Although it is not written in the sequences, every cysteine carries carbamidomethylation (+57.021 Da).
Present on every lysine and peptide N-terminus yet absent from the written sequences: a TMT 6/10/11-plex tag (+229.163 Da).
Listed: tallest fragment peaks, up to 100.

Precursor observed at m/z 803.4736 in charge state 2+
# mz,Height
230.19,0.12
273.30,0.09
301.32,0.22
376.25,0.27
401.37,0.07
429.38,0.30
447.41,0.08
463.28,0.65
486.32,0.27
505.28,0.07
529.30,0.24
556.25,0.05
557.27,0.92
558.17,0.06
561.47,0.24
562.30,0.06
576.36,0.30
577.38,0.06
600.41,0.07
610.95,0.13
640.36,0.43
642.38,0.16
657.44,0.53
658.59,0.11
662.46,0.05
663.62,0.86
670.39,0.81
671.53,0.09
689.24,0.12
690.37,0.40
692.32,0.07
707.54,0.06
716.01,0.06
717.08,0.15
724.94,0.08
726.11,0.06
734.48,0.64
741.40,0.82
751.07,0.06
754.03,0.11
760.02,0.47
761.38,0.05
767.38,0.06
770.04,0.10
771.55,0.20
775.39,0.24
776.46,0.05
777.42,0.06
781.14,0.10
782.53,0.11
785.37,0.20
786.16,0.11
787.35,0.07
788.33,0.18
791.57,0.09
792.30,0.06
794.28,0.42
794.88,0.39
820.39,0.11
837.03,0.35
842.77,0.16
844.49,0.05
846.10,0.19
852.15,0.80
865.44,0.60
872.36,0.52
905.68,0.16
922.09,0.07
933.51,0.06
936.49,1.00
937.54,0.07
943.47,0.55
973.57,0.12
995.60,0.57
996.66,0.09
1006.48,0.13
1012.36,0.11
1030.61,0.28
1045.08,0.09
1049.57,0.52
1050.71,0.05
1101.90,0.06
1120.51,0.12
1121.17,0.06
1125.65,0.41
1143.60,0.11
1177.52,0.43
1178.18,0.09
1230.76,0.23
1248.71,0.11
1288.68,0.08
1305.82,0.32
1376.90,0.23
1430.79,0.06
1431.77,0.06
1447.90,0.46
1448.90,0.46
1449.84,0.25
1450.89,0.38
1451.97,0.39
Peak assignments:
ion	m/z
y1 +K	376.25
y2 +S	463.28
y3 +I	576.36
y5 +AS	734.48
y6 +M	865.44
y7 +A	936.49
y8 +I	1049.57
y9 +A	1120.51
y10 +G	1177.52
y11 +Q	1305.82
b3 +AQG	486.32
b4 +A	557.27
b5 +I	670.39
b6 +A	741.40
b7 +M	872.36
b8 +A	943.47
b9 +S	1030.61
b10 +I	1143.60
b11 +S	1230.76
y11-17	1288.68
a1	273.30
a2	401.37
a4	529.30
a5	642.38
a7	844.49
precursor-18^2	794.28
b4+i	558.17
y3+i	577.38
b5+i	671.53
y7+i	937.54
y8+i	1050.71
Putative IDs:
1. AQGAIAMASISK (confidence 0.99)
PTMs: only the fixed ones | Formula: C64[13C]8H126N16[15N]2O20S | Cleavages seen: 11 of 11 | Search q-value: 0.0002 | Source protein: Proteasome adapter and scaffold protein ECM29 (Ecpas, Q6PDI5) | Location: 1540-1551

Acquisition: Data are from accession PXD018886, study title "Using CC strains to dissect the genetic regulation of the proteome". The biological material was derived from Mus musculus. Sample details: material: liver; strain: Collaborative Cross inbred strains (mixed); mixed: 10 Collaborative Cross mice of both sexes plus pooled reference channel. The protease here was trypsin. Instrument: Orbitrap Fusion Lumos, CID. Fragment tolerance: 0.5 m/z.